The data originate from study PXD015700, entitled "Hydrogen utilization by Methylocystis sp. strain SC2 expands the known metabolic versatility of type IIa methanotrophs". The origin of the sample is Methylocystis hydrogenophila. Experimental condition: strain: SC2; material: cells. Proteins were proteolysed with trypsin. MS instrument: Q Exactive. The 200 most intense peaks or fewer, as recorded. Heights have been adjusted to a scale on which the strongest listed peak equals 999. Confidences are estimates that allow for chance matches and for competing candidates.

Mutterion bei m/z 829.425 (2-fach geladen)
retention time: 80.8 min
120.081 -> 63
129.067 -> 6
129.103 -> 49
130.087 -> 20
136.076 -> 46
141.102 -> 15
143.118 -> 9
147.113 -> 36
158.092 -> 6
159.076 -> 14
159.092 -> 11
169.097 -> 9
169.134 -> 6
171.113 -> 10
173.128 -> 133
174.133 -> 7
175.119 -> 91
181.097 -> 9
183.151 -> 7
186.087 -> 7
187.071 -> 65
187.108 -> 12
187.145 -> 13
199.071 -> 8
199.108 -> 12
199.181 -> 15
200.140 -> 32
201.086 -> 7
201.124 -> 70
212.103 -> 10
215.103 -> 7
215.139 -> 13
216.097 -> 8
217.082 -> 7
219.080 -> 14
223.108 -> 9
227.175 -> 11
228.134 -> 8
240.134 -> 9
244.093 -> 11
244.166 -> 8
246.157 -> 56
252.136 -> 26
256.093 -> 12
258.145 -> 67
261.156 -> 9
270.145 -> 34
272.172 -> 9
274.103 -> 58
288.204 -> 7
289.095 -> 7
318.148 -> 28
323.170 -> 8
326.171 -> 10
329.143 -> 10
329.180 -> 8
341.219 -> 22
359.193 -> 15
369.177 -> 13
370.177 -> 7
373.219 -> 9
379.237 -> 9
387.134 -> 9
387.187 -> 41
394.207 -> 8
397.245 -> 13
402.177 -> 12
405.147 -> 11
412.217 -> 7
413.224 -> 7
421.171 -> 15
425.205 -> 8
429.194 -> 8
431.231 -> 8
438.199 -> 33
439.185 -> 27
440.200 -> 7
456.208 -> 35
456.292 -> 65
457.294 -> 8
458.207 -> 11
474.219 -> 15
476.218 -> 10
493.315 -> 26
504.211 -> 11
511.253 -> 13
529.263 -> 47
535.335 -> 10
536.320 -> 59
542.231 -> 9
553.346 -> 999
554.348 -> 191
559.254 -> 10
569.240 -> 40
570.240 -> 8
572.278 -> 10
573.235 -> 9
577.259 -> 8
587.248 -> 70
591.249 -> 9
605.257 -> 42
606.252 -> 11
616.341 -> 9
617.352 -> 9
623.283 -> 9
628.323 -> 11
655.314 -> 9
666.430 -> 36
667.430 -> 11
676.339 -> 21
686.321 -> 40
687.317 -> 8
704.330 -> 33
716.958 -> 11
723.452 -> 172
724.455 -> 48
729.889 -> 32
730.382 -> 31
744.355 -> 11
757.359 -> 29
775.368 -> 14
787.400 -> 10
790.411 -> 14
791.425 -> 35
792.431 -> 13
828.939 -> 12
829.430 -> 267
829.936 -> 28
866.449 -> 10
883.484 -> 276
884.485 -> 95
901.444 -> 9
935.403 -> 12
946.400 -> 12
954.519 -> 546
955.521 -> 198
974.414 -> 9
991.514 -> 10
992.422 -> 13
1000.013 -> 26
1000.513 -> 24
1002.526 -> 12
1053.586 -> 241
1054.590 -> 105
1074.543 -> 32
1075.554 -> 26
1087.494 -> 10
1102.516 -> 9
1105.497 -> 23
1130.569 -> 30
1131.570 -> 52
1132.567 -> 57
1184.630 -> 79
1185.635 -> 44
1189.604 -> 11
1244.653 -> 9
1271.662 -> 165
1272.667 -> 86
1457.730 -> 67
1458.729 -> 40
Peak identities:
y(1) +R	175.119
y(2) +A	246.157
y(4) +PL	456.292
y(5) +P	553.346
y(6) +I	666.430
y(7) +G	723.452
y(8) +C[Carbamidomethyl]	883.484
y(9) +A	954.519
y(10) +V	1053.586
y(11) +M	1184.630
y(12) +S	1271.662
y(14) +GE	1457.730
b(2) +SL	201.124
b(3) +G	258.145
b(4) +E	387.187
b(5) +S	474.219
b(6) +M	605.257
b(7) +V	704.330
b(8) +A	775.368
b(9) +C[Carbamidomethyl]	935.403
b(10) +G	992.422
b(11) +I	1105.497
y(1)-NH3	158.092
y(5)-NH3	536.320
y(8)-NH3	866.449
b(3)-H2O	240.134
b(4)-H2O	369.177
b(5)-H2O	456.208
b(6)-H2O	587.248
b(7)-H2O	686.321
b(8)-H2O	757.359
b(10)-H2O	974.414
b(11)-H2O	1087.494
a(2)	173.128
a(4)	359.193
a(7)	676.339
parent²⁺	829.430
int(LG-CO)	143.118
int(GE-CO)	159.076
int(LG)	171.113
int(GE)	187.071
int(ES-H2O)	199.071
int(ES)	217.082
int(SM)	219.080
int(GES-H2O)	256.093
int(GES)	274.103
int(AC[Carbamidomethyl]G)	289.095
int(SMV)	318.148
int(PPLA)	379.237
int(GESM)	405.147
a(2) iso1	174.133
y(4) iso1	457.294
y(5) iso1	554.348
y(6) iso1	667.430
y(7) iso1	724.455
parent²⁺ iso1	829.936
y(8) iso1	884.485
y(9) iso1	955.521
y(10) iso1	1054.590
y(11) iso1	1185.635
y(12) iso1	1272.667
y(14) iso1	1458.729
Suggested sequence: SLGESMVAC[Carbamidomethyl]GIPPLAR
Probability correct: 99%
PTMs: carbamidomethylation on C9
Share of listed intensity explained: 76%
Backbone bonds with an ion: 13 of 15
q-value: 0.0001
Neutral mass: 1656.835 Da